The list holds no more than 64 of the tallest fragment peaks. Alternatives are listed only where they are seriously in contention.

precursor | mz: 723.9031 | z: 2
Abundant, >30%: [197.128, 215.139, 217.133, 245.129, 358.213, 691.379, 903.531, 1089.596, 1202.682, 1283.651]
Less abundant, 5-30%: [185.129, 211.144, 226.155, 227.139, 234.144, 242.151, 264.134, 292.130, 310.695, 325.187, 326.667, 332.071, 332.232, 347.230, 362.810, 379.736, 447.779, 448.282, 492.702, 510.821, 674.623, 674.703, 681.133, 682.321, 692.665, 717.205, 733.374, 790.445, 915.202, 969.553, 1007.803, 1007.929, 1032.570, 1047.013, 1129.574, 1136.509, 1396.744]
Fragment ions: a2 = 217.13, y2 = 234.14, b2 = 245.13, y3 = 347.23, b3 = 358.21, y6 = 691.38, y7 = 790.45, y8 = 903.53, y9 = 1032.57, y10 = 1089.60, y11 = 1202.68
Ranking:
#1 PFLGEIVTGWISK, probability 0.99
Mods: none; Chemical formula: C70H107N15O18; Theoretical neutral mass: 1445.7919 Da; Precursor mass error: -0.1 ppm; Backbone bonds with an ion: 8 of 12; Source protein: DNA-directed RNA polymerase III subunit RPC8 (RPC25, P35718); Position in protein: 79-91; Measured neutral mass: 1445.792 Da; Order taken from the database: P1-F2, T8-W10, S12-K13

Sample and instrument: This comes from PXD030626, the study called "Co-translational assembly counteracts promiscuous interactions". The sample is from Saccharomyces cerevisiae. Sample conditions: material: affinity pull-down eluate. For digestion, trypsin was used. Instrument used: Orbitrap Fusion Lumos. Fragments with a clear isotope pattern were recalculated as singly charged ions.